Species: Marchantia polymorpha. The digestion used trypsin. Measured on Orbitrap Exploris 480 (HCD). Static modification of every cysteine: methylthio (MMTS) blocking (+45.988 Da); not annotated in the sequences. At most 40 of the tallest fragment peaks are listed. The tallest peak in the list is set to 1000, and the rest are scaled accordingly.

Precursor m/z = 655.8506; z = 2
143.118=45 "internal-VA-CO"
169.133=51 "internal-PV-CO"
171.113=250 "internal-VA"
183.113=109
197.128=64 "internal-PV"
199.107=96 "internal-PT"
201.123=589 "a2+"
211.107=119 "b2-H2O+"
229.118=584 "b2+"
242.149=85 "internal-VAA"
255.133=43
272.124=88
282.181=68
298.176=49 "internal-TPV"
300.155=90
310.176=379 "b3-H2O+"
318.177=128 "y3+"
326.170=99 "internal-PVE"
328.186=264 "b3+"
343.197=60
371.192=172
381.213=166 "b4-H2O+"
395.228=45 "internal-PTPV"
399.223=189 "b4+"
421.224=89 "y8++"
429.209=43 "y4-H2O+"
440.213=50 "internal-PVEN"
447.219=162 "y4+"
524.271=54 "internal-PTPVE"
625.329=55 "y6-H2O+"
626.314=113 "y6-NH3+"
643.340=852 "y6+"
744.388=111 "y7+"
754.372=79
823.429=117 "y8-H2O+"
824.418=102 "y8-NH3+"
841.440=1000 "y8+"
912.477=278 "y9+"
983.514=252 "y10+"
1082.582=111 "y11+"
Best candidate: EVVAAPTPVENGK (prob. 0.99)
Mods: none
Chemical formula: C57H95N15O20
Error: -0.9 ppm
Matched intensity: 90%
Backbone bonds with an ion: 8 of 12
From protein: Nucleolar protein 56 (AXG93_2415s1090, A0A176VUP9)
Taxon: Marchantia polymorpha
Termini: one end was not made by the enzyme
Residues whose order the peaks leave open: E1-V2, P8-V9, N11-K13